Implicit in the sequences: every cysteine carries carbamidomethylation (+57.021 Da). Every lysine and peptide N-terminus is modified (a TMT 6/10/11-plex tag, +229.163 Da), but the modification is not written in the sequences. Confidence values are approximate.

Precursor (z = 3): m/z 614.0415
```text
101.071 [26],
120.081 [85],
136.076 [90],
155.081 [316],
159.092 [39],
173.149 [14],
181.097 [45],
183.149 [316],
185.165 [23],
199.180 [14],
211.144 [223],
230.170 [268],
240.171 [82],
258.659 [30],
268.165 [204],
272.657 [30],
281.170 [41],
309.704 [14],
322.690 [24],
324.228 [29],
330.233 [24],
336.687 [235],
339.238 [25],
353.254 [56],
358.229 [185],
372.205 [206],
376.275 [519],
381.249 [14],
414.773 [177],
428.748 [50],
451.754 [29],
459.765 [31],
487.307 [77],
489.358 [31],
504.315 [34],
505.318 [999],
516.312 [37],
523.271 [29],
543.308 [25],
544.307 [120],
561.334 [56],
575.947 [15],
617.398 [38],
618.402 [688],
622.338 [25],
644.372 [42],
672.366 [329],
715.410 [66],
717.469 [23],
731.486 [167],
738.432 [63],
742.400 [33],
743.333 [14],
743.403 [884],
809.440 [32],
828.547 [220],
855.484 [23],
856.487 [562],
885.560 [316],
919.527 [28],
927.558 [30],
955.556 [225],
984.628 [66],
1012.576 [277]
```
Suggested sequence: QWQALVGPLIEK, confident
Modified residues: only the fixed ones | Molecular formula: C81[13C]8H144N18[15N]2O21 | Calculated monoisotopic mass: 1839.1024 Da | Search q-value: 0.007 | Termini: one end was not made by the enzyme | Order not shown by the fragments: none
Peak annotations:
* 376.275 = y1+
* 505.318 = y2+
* 618.402 = y3+
* 309.704 = y3++
* 731.486 = y4+
* 414.773 = y5++
* 885.560 = y6+
* 984.628 = y7+
* 358.229 = b1+
* 544.307 = b2+
* 672.366 = b3+
* 743.403 = b4+
* 856.487 = b5+
* 955.556 = b6+
* 1012.576 = b7+
* 487.307 = y2-H2O+
* 330.233 = a1+
* 516.312 = a2+
* 644.372 = a3+
* 715.410 = a4+
* 927.558 = a6+
* 155.081 = internal GP
* 183.149 = internal PL-CO
* 211.144 = internal PL
* 268.165 = internal GPL
* 324.228 = internal PLI
* 381.249 = internal GPLI
* 101.071 = Imm-Q
* 159.092 = Imm-W
* 230.170 = whole tag

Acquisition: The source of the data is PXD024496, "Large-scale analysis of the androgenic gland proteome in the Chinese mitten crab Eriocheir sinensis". Sample organism: Eriocheir sinensis. Sample details: material: androgenic gland. The proteins had been digested by trypsin. Precursors were fragmented using HCD; instrument: Q Exactive HF.